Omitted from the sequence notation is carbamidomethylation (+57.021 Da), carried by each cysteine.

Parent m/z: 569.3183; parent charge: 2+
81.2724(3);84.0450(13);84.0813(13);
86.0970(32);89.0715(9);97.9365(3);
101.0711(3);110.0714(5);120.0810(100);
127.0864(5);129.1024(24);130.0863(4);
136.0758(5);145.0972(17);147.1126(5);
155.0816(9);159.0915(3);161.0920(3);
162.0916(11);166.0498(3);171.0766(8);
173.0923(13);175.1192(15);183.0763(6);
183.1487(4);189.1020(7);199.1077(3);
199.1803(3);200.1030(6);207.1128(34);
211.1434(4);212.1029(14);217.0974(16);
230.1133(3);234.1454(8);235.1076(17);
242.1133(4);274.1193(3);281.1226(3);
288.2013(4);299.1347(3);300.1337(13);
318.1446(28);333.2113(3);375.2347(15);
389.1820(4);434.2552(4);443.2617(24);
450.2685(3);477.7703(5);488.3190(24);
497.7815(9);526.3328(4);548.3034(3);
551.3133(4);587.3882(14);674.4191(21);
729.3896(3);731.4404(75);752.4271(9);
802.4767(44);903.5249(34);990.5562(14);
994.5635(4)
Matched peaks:
- y1 +R, 175.1192
- y2 +I, 288.2013
- y3 +S, 375.2347
- y4 +L, 488.3190
- y5 +V, 587.3882
- y6 +S, 674.4191
- y7 +G, 731.4404
- y8 +A, 802.4767
- y9 +T, 903.5249
- y10 +S, 990.5562
- b2 +FS, 235.1076
- y9-H2O++, 443.2617
- b2-H2O, 217.0974
- b3-H2O, 318.1446
- b4-H2O, 389.1820
- a2, 207.1128
- internal TA-CO, 145.0972
- internal TA-H2O, 155.0816
- internal TA, 173.0923
- internal TAG-H2O, 212.1029
- internal TAG, 230.1133
- immonium L/I, 86.0970
- immonium F, 120.0810
Interpretation: FSTAGSVLSIR [very strong, 99%]
PTMs: none | Calculated monoisotopic mass: 1136.6190 Da | Precursor error: +2.7 ppm | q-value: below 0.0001

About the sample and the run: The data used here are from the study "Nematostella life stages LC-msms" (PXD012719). The material is from Nematostella vectensis. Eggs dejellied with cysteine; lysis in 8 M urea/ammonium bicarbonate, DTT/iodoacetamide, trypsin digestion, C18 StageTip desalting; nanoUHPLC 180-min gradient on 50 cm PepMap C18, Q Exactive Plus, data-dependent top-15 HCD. Digestion protease: trypsin. Fragmentation by HCD.